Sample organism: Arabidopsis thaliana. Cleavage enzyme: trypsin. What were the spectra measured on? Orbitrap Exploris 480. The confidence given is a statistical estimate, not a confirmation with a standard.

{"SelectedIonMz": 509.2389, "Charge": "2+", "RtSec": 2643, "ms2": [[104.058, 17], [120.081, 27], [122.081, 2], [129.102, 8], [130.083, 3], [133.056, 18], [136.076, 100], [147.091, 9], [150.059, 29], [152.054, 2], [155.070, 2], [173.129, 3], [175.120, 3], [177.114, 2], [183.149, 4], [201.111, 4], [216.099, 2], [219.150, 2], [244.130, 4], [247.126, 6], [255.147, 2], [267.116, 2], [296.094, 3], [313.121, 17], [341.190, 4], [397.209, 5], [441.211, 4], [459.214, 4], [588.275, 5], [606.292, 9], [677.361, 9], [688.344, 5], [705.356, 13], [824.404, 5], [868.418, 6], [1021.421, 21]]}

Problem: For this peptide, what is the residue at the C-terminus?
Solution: M, that is, methionine.

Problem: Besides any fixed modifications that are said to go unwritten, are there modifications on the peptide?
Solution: No.

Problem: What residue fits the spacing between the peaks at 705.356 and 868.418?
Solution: The residue mass of tyrosine (Y) is 163.063, which matches the gap of 163.062.

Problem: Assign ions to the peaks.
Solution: 120.081 is immonium F, 136.076 is immonium Y, 150.059 is y1, 216.099 is int(NT), 244.130 is b2, 313.121 is y2, 441.211 is b4-H2O, 459.214 is b4, 588.275 is b5-H2O, 606.292 is b5, 677.361 is a6, 705.356 is b6, 868.418 is b7

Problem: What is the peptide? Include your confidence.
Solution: {"KDNTFVYM": "99%"}

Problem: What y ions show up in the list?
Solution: y1 and y2.